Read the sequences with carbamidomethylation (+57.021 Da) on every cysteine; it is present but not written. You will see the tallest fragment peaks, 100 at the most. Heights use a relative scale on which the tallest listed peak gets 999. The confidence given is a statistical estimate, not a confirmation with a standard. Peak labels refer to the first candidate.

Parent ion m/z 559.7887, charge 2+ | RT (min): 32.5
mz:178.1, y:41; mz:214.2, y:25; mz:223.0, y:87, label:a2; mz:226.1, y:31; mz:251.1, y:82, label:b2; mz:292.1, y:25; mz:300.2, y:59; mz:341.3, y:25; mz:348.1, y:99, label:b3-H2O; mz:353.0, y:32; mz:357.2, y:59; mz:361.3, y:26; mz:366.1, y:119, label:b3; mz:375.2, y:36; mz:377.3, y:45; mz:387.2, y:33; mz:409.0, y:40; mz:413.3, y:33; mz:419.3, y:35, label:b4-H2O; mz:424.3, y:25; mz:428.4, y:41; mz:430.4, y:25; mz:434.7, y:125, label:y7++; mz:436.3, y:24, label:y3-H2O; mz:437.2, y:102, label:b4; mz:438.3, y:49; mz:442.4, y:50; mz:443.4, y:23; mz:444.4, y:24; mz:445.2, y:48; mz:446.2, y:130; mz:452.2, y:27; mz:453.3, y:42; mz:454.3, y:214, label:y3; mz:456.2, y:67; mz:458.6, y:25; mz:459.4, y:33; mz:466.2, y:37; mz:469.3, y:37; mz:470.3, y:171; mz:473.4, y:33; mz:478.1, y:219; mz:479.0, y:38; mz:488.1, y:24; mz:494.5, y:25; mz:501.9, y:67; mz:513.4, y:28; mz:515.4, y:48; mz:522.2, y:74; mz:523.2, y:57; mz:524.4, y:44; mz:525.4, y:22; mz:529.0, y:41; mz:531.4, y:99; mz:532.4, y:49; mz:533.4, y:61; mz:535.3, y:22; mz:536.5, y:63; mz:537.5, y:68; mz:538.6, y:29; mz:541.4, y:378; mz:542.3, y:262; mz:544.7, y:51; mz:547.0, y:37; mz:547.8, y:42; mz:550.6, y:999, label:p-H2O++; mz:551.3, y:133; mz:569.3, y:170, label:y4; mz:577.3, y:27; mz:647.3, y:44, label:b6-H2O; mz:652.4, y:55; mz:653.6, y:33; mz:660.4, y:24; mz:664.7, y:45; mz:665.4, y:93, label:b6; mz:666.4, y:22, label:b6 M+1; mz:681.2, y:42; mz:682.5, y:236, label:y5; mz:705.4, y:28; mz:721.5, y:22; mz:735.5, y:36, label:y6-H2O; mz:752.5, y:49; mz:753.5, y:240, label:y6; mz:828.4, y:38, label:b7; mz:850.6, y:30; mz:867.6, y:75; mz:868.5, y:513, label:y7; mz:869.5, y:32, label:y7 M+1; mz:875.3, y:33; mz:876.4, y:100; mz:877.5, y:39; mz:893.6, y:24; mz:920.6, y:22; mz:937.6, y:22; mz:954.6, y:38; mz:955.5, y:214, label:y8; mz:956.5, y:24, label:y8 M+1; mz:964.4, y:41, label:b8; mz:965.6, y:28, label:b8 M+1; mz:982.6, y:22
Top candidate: YSDAIDYK(+8)K(+8) - very high, 99%
Modifications: a heavy SILAC label on K8 and a heavy SILAC label on K9; Calculated mass: 1117.5626 Da; Intensity explained: 47%; Backbone bonds with an ion: 8 of 8; Source protein: Uncharacterized protein (NWMN_0364, A0A0H3K685); Neutral mass: 1117.563 Da; Residues the ladder does not order: none

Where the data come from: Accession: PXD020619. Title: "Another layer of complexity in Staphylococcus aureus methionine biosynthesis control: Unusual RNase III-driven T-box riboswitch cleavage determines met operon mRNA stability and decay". The origin of the sample is Staphylococcus aureus subsp. aureus str. Newman. Proteins were cut into peptides with trypsin. Fragmentation = CID. Fragment m/z values are accurate only to about 0.5.